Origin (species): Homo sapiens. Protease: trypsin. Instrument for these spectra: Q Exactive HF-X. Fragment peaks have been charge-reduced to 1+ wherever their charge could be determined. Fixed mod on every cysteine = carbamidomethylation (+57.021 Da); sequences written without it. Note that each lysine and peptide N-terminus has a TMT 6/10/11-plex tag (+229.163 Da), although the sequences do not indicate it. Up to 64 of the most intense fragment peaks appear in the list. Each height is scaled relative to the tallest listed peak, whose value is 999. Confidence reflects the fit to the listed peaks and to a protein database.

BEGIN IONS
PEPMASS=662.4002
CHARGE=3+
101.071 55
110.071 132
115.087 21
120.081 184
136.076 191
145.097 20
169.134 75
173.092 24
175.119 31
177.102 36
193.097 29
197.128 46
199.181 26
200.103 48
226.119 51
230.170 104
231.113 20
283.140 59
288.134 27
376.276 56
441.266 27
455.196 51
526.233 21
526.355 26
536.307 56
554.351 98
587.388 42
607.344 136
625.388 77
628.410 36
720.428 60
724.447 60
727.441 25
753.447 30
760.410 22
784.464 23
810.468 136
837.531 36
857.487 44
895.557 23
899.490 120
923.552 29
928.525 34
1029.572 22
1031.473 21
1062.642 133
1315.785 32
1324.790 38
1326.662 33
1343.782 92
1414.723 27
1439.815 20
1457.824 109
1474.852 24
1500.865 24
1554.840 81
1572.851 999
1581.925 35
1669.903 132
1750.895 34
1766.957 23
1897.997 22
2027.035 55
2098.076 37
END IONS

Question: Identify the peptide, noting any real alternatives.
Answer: GPGLAQGLPQLHSLVLR
Estimated confidence: 0.99

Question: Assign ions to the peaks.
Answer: [(101.071, "imm(Q)"), (110.071, "imm(H)"), (175.119, "y(1)"), (230.170, "cleaved tag"), (441.266, "b(3)"), (526.355, "a(4)"), (554.351, "b(4)"), (587.388, "y(5)"), (625.388, "b(5)"), (724.447, "y(6)"), (753.447, "b(6)"), (810.468, "b(7)"), (837.531, "y(7)"), (895.557, "a(8)"), (923.552, "b(8)"), (1062.642, "y(9)"), (1343.782, "y(12)-NH3")]

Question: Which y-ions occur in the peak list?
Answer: y1, y5, y6, y7 and y9.

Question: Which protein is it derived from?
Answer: Leucine-rich repeat-containing protein 47 (LRRC47, Q8N1G4), residues 67 to 83.

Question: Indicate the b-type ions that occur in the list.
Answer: b3, b4, b5, b6, b7 and b8.

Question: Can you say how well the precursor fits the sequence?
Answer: Since the calculated m/z is 662.4001, the error works out to +0.2 ppm.